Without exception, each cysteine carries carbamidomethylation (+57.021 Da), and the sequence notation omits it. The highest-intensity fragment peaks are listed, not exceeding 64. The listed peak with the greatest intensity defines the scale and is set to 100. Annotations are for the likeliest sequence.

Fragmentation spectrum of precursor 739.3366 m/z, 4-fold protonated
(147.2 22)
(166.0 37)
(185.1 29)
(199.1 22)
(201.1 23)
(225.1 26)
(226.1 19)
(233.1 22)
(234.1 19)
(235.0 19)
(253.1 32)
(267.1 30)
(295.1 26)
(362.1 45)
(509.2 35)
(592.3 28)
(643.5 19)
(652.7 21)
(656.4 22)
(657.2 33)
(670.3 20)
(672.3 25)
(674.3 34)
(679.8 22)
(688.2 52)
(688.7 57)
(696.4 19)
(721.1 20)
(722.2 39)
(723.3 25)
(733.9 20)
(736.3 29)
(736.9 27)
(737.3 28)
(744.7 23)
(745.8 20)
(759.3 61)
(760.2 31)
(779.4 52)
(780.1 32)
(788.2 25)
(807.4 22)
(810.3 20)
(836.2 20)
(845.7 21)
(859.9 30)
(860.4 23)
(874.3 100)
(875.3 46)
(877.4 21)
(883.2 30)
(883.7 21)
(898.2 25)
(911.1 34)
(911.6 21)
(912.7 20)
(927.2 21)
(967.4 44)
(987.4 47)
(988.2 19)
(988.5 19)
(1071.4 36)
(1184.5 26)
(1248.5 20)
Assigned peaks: {"y7": 874.3, "y6": 759.3, "b14 2+": 688.7, "b16-H2O 2+": 779.4, "y8": 987.4, "y7 13C": 875.3, "y3": 362.1, "y4": 509.2, "b18 2+": 911.1, "y6 13C": 760.2, "b2": 225.1, "b9": 898.2, "y5": 672.3, "b16 2+": 788.2, "b15 2+": 744.7, "y1": 147.2, "b13 2+": 652.7, "y12 2+": 733.9, "y10": 1248.5}
Plausible peptides:
1) HSTGGTNKDYADGAISMNFLDSYFSQK | very high
Chemical formula: C128H188N34O45S
Mass error: -0.5 ppm
Matched intensity: 38%
Bond coverage: 15 of 26
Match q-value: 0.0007
Species: Homo sapiens
Stretches of unproven order: H1-S2, T3-D9, Y10-G13, S25-Q26

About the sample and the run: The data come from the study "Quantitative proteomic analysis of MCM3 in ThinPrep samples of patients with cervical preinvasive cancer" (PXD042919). Organism of origin: Homo sapiens. The proteins underwent trypsin digestion. The fragment scans are low resolution (about ±0.5 m/z).